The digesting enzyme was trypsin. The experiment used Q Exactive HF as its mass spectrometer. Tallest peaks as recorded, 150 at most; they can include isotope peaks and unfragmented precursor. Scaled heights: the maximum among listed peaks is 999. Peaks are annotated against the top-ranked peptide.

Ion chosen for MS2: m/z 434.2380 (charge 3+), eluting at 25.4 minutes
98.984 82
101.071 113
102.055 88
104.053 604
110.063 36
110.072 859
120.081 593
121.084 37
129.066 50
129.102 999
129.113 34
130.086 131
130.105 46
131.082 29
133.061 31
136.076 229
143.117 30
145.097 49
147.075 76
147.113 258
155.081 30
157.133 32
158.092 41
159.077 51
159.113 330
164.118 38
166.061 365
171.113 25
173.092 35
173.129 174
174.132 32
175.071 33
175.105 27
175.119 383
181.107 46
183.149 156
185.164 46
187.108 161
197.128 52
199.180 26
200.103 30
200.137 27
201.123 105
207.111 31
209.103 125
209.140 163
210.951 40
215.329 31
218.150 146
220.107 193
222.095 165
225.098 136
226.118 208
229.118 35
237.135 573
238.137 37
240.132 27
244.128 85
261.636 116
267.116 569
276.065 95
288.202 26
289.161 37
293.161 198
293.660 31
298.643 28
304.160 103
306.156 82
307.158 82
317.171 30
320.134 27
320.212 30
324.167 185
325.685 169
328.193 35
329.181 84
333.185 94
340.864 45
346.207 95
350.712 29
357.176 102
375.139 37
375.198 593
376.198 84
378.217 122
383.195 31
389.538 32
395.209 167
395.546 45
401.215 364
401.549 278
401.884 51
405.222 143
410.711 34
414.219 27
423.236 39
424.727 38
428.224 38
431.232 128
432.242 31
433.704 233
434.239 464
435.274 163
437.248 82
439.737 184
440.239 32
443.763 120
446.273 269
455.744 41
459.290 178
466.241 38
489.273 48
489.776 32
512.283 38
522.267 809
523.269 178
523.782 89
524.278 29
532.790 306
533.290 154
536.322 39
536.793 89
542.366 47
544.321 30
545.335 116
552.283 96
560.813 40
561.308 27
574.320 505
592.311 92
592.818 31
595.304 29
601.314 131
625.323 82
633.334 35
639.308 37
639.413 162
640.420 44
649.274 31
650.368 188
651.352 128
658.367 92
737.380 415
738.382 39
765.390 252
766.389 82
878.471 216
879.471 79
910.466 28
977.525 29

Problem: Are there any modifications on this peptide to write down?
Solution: No, nothing to report.

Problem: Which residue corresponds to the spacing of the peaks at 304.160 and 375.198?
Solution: Peak-to-peak difference 71.038; matches alanine (A), residue mass 71.037.

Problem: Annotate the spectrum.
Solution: y1 +R = 175.119, y2 +E = 304.160, y3 +A = 375.198, y4 +F = 522.267, y4²⁺ = 261.636, y5 +K = 650.368, y5²⁺ = 325.685, y6 +D = 765.390, y6²⁺ = 383.195, y7 +I = 878.471, y7²⁺ = 439.737, y8²⁺ +V = 489.273, y9²⁺ +S = 532.790, y10²⁺ +H = 601.314, y10³⁺ = 401.215, b2 +VH = 237.135, b3 +S = 324.167, b4 +V = 423.236, b5 +I = 536.322, b6 +D = 651.352, y1-NH3 = 158.092, y7-NH3²⁺ = 431.232, y9-H2O²⁺ = 523.782, y10-H2O²⁺ = 592.311, b3-H2O = 306.156, b4-H2O = 405.222, b6-H2O = 633.334, b6-H2O²⁺ = 317.171, a2 = 209.140, p³⁺ = 434.239, int. HSVI = 437.248, immonium E = 102.055, immonium H = 110.072, immonium F = 120.081, immonium R = 129.113, immonium F 13C = 121.084, b2 13C = 238.137, y3 13C = 376.198, y10³⁺ 13C = 401.549, y10³⁺ 13C2 = 401.884, y7²⁺ 13C = 440.239, y8²⁺ 13C = 489.776, y4 13C = 523.269, y4 13C2 = 524.278, y9²⁺ 13C = 533.290, y6 13C = 766.389, y7 13C = 879.471

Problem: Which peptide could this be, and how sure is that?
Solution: VHSVIDKFAER
Posterior probability: 99%